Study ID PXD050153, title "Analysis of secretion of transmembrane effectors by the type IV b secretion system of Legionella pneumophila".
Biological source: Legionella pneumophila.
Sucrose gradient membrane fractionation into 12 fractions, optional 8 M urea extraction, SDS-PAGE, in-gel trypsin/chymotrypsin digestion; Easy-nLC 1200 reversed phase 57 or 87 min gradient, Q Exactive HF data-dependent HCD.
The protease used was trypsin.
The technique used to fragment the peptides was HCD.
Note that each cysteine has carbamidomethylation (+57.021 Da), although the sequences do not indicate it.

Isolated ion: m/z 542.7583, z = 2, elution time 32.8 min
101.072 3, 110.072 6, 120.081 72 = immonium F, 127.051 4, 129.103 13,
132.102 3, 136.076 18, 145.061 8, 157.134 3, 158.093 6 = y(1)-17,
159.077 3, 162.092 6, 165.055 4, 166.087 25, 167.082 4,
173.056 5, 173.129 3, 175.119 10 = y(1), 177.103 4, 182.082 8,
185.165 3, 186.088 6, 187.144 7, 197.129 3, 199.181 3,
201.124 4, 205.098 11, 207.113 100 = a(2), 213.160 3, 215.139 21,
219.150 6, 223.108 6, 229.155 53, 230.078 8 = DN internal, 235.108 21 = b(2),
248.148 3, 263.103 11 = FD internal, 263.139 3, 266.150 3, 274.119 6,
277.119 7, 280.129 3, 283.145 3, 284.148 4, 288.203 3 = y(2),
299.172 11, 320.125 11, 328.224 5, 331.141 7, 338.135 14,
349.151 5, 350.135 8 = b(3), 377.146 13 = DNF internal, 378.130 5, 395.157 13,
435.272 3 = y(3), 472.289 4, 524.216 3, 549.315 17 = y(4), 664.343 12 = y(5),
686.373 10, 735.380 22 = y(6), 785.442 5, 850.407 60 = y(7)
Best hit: SFDADNFLR, probability 0.99
Chemical formula: C48H69N13O16
Theoretical neutral mass: 1083.4985 Da
Mass error: +3.2 ppm
Backbone bonds with an ion: 7 of 8
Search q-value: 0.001